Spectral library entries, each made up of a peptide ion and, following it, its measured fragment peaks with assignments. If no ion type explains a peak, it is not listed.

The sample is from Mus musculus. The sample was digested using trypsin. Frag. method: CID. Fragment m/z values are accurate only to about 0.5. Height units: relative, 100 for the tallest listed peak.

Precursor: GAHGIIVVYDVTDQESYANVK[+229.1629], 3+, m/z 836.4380
376.33 74 y1
377.31 18 y1 iso1
475.46 38 y2
476.30 8 y2 iso1
589.41 56 y3
590.45 21 y3 iso1
660.45 80 y4
661.59 19 y4 iso1
799.75 40 y12++ or b15++
823.58 22 y5
910.72 95 y6 or b9
924.88 66 b17++
960.33 100 b18++
1017.41 68 b19++
1039.65 12 y7
1057.83 41 b20-H2O++
1124.72 12 b11
1125.92 9 b11 iso1
How sure: very strong